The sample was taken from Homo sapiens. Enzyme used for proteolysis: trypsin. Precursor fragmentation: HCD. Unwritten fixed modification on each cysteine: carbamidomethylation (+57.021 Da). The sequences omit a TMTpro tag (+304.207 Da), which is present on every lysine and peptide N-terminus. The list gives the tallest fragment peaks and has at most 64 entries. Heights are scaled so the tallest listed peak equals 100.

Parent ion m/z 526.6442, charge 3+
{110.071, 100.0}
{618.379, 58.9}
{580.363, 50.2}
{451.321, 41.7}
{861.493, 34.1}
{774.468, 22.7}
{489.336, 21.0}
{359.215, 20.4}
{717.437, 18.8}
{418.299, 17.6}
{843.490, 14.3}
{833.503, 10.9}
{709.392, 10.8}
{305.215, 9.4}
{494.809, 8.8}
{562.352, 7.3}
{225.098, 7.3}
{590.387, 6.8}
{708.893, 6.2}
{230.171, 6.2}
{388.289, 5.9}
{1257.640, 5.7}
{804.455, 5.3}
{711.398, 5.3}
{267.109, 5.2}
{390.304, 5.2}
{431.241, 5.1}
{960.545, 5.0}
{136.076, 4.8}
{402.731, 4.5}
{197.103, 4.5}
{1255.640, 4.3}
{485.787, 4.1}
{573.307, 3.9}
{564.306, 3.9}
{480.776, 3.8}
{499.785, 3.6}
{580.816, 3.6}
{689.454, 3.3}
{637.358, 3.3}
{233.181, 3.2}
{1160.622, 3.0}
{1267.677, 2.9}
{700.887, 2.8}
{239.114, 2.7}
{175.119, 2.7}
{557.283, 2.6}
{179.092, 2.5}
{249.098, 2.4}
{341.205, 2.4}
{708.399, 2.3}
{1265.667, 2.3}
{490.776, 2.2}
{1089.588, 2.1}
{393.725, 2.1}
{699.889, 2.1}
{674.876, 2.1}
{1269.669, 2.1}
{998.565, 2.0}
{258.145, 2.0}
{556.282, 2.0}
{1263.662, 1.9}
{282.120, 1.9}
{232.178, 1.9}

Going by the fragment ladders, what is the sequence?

For precursor m/z 526.6442 and charge 3+: neutral mass 1576.911 Da.

From the C-terminus, the y series, with water plus one proton (19.018) as its origin:
y1 451.321: +432.303 = K(+304.21)
y2 580.363: +129.042 = E
y4 804.455: +224.092 = a gap, perhaps H + S
y? 960.545: +156.090 = a gap, perhaps R, or G + V
y? 1089.588: +129.043 = E
y? 1160.622: +71.034 = A
What is left from the last y ion to MH+: 417.30 = L/I with the terminal +304.21

b series, N-terminal residue first, counted from a proton (1.007):
b1 418.299: +417.292 = L/I with the terminal +304.21
b2 489.336: +71.037 = A
b3 618.379: +129.043 = E
b? 774.468: +156.089 = a gap, perhaps R, or G + V
b? 861.493: +87.025 = S
b? 998.565: +137.072 = H
MH+ - H2O - last b ion: 561.34 = a gap, perhaps E + K(+304.21)

That gives LAE[156.089 Da]SHEK; these steps do not settle the rest. L stands for leucine or isoleucine, which have the same mass.

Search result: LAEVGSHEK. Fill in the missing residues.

- VG: calculated 156.090, observed 156.089
Total: 1576.907 Da calculated, 1576.911 Da from the precursor.

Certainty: high
Annotation:
- imm H, 110.071
- SH-28 internal, 197.103
- SH internal, 225.098
- HE-28 internal, 239.114
- HE-18 internal, 249.098
- HE internal, 267.109
- GSH internal, 282.120
- whole tag, 305.215
- y(3)^2, 359.215
- a(1), 390.304
- y(4)-18^2, 393.725
- y(4)^2, 402.731
- b(1), 418.299
- y(5)^2, 431.241
- y(1), 451.321
- y(6)^2, 480.776
- b(2), 489.336
- b(7)-18^2, 490.776
- b(7)^2, 499.785
- y(2)-18, 562.352
- b(8)^2, 564.306
- y(2), 580.363
- y(8)^2, 580.816
- a(3), 590.387
- b(3), 618.379
- b(5), 774.468
- y(4), 804.455
- a(6), 833.503
- b(6)-18, 843.490
- b(6), 861.493
- y(6), 960.545
- b(7), 998.565
- y(7), 1089.588
- y(8), 1160.622